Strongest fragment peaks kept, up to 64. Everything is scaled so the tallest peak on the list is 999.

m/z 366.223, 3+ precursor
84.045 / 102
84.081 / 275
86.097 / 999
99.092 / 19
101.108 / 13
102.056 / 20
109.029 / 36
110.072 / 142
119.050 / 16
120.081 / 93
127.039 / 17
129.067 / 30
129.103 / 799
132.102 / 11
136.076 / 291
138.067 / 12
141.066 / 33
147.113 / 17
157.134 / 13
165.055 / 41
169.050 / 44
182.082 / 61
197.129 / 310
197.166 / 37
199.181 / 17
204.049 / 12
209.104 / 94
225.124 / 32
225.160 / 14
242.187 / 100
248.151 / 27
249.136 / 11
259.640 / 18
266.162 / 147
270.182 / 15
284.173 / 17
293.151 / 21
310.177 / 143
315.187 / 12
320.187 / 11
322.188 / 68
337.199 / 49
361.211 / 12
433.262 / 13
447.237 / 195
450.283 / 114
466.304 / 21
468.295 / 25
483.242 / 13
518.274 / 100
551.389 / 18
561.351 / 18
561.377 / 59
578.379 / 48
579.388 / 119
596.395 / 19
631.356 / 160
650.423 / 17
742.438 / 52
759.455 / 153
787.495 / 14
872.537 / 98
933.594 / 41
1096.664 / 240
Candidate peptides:
* [Gln->pyro-Glu]-QLLKLAHKY	0.99
Modifications: cyclisation to pyroglutamate on the N-terminus; Chemical formula: C53H85N13O12; Monoisotopic mass: 1095.6441 Da; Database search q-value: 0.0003; Precursor neutral mass: 1095.647 Da
Annotation: imm L/I (86.097) | a2 (197.129) | imm Y (136.076) | imm K-NH3 (84.081) | y3 (447.237) | y5 (631.356) | y6 (759.455) | internal-HK (266.162) | y2 (310.177) | imm H (110.072) | b5 (579.388) | internal-KLAH (450.283) | a1 (84.045) | y4 (518.274) | internal-LK (242.187) | y7 (872.537) | internal-AH (209.104) | internal-LAH (322.188) | y1 (182.082) | b5-H2O (561.377) | internal-AHK (337.199) | b2 (225.124) | b4 (466.304) | y2-NH3 (293.151) | y4++ (259.640) | b6 (650.423) | imm K (101.108)

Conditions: Origin (species): Homo sapiens. Conditions of this sample: extract: MHC class I immunoprecipitated peptides. No enzymatic digestion preceded the measurement of these peptides. Instrument = orbitrap.